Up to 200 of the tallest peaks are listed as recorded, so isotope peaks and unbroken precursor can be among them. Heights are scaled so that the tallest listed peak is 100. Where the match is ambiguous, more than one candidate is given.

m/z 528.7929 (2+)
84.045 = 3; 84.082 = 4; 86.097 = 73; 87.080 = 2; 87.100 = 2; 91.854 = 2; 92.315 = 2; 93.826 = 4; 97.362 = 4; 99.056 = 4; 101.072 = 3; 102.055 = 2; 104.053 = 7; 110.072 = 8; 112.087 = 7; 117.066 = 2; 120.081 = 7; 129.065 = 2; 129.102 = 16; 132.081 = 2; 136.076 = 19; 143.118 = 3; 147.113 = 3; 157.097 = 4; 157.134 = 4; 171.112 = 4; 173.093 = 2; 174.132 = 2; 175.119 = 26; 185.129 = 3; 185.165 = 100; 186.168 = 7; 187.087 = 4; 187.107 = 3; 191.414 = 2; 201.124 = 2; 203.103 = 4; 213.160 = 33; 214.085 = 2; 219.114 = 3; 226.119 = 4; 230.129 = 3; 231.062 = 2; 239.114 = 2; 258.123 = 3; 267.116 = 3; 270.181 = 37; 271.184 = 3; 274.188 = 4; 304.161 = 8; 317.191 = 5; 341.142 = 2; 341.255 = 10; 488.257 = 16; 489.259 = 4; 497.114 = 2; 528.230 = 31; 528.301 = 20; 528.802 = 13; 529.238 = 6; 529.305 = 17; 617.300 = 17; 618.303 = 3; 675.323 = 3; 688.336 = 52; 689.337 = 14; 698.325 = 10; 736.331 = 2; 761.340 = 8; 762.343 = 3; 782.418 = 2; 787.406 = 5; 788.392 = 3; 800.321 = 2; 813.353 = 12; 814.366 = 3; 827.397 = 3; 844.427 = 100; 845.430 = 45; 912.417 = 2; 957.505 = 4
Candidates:
1. VIGVAEAQNR (confidence 0.99)
Modified residues: none | Chemical formula: C44H77N15O15 | Precursor mass error: -1.0 ppm | Intensity explained: 67% | Cleavages seen: 7 of 9 | Species: Paracoccus denitrificans | Neutral mass: 1055.571 Da | Stretches of unproven order: A7-N9
Peaks accounted for:
175.119 → y1 +R
488.257 → y4 +AQN
617.300 → y5 +E
688.336 → y6 +A
787.406 → y7 +V
844.427 → y8 +G
957.505 → y9 +I
213.160 → b2 +VI
270.181 → b3 +G
827.397 → y8-NH3
185.165 → a2
129.102 → internal-GV-CO
143.118 → internal-IG-CO
157.097 → internal-GV
171.112 → internal-IG
84.045 → imm. E-H2O
86.097 → imm. L/I
101.072 → imm. Q
102.055 → imm. E
112.087 → imm. R-NH3
87.100 → imm. L/I isotope
186.168 → a2 isotope
271.184 → b3 isotope
489.259 → y4 isotope
618.303 → y5 isotope
689.337 → y6 isotope
845.430 → y8 isotope

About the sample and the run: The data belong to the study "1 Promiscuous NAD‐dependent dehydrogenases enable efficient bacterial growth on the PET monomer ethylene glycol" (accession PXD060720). Species of origin: Paracoccus denitrificans SD1. The proteins were cleaved with trypsin. Acquisition details: instrument Orbitrap Exploris 480, fragmentation HCD.